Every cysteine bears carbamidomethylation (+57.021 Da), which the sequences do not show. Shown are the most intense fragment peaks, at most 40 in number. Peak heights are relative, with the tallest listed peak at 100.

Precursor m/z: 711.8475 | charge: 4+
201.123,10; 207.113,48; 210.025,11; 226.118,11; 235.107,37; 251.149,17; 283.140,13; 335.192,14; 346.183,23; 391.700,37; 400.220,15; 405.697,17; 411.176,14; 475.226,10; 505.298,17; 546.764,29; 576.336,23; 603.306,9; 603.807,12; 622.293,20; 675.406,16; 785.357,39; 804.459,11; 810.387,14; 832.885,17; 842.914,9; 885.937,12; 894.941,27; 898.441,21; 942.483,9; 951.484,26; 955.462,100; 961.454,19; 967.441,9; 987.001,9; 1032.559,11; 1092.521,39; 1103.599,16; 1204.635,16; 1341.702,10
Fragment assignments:
346.183 → y3 +GNR
475.226 → y4 +E
622.293 → y5 +F
785.357 → y6 +Y
898.441 → y7 +L
955.462 → y8 +G
1092.521 → y9 +H
546.764 → y9++
603.306 → y10++ +I
832.885 → y15++
961.454 → y18++ +SGL
400.220 → b4
810.387 → b7 +SWH
405.697 → b7++
283.140 → b3-H2O
201.123 → LS internal
251.149 → HL internal
411.176 → SWH internal
603.807 → y10++ M+1
Top hit: GDKVSWHLSGLGSEADIHGLYFEGNR
ID confidence: 90%
Elemental formula: C126H186N36O40
Share of listed intensity explained: 54%
Bonds covered: 12 of 25
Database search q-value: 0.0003
Protein match: ferroxidase (cp, A0A1S3KL83)
Protein positions: 693-718
Neutral mass: 2843.361 Da

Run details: The biological source of the sample is Salmo salar. Sample conditions: material: blood plasma. The proteins underwent trypsin digestion. Mass spectrometer used: Q Exactive.